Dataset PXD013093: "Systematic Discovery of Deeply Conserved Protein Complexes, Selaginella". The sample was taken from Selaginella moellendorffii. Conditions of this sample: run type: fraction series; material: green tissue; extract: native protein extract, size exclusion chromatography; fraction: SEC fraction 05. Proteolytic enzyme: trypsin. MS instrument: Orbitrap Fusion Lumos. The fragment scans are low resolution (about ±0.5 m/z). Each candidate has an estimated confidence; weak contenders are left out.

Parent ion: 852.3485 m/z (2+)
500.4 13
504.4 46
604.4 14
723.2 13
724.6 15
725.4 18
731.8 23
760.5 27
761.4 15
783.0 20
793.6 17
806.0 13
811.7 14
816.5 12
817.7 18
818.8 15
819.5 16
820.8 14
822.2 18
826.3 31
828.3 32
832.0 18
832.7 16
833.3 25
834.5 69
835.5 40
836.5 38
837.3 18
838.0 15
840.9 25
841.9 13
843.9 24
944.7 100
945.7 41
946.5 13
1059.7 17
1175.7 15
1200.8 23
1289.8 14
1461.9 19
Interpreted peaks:
y4	504.4
y8	944.7
y9	1059.7
y11	1289.8
y13	1461.9
y13^2	731.8
b7	760.5
b11	1200.8
b7 iso1	761.4
y8 iso1	945.7
Likeliest peptide: ELGDDDDPDEVNNEK
Confidence in the match: 90%
Modified residues: none | Calculated monoisotopic mass: 1702.6806 Da | Error: +1.1 ppm | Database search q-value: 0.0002 | Measured neutral mass: 1702.682 Da | Order not shown by the fragments: E1-L2, G3-D4, P8-V11, N12-K15